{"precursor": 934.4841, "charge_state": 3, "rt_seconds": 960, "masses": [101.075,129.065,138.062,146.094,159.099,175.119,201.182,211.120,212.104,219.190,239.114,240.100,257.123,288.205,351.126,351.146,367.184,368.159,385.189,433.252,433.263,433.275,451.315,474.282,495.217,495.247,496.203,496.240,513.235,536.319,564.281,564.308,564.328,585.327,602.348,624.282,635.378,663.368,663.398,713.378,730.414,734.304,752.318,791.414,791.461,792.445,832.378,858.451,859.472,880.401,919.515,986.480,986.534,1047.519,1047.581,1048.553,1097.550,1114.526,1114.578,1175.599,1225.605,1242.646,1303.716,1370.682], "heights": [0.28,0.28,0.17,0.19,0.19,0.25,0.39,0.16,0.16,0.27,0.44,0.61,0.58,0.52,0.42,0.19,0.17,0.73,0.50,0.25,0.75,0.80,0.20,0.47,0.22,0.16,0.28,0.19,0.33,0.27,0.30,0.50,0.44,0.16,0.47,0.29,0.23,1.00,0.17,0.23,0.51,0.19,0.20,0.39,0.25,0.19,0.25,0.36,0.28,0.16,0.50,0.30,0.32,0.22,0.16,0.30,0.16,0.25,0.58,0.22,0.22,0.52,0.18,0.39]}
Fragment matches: b3 (663.368), b1 (433.275), y8 (1114.578), y2 (288.205), y9 (1242.646), b5 (919.515), b2 (564.308), y3 (474.282), y4 (602.348), y10 (1370.682), y6 (858.451), y7 (986.534), a2 (536.319), y1 (175.119), a3 (635.378), y5-17 (713.378), y9-17 (1225.605), b7 (1175.599), y8-17 (1097.550)
Peptide call: [iTRAQ8plex]-QMVQQQQQQQQQQQQQWLR (prob. 0.99)
PTMs: an iTRAQ 8-plex tag on the N-terminus | Molecular formula: C110[13C]7H189N40[15N]O37S | Calculated monoisotopic mass: 2800.4094 Da | Error: +7.5 ppm | Matched intensity: 38% | Cleavages seen: 14 of 18 | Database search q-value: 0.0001 | Precursor neutral mass: 2800.430 Da | Residues the ladder does not order: none

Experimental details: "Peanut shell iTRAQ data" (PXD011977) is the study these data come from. Sampled organism(s): Arachis hypogaea. Sample details: run type: fraction series; material: shell; extract: high-pH reversed-phase peptide fraction; itraq channels: mixed treatment conditions. Digestion: trypsin. Data acquired on TripleTOF 5600.